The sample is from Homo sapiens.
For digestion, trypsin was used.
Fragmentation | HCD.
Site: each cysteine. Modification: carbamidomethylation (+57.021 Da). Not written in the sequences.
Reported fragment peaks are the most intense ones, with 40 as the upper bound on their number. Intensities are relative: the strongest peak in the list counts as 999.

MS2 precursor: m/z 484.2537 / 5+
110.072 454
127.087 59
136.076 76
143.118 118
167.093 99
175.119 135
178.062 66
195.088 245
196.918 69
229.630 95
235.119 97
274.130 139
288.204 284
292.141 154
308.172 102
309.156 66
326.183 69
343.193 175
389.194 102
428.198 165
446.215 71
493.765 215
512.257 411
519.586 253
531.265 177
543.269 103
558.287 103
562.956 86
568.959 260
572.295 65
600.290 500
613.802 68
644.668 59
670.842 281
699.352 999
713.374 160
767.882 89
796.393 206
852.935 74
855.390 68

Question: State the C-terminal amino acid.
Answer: Residue: arginine (R).

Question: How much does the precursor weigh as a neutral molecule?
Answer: 2416.232 Da, where the mass equals 5 times (m/z − 1.00728).

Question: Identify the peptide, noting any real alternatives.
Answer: {"GPHPPGGLLGHGPQEMRGPQEIR": "high, 99%"}

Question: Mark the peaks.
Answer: imm(H) at 110.072, a2 at 127.087, int(GH-CO) at 167.093, y1 at 175.119, int(GH) at 195.088, int(PH) at 235.119, b3-H2O at 274.130, y2 at 288.204, b3 at 292.141, int(LGH) at 308.172, int(PPGG) at 309.156, b4 at 389.194, y8^2 at 493.765, y13^3 at 512.257, y14^3 at 531.265, b6 at 543.269, y9^2 at 558.287, y15^3 at 568.959, a7 at 572.295, b7 at 600.290, y10-NH3^2 at 613.802, y18^3 at 644.668, y11^2 at 670.842, y12^2 at 699.352, b8 at 713.374, y13^2 at 767.882, y14^2 at 796.393, y15^2 at 852.935

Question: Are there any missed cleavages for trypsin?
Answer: Missed cleavage count: 1; located after R17.

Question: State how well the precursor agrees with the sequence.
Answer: The deviation from the calculated m/z of 484.2509 is +5.7 ppm.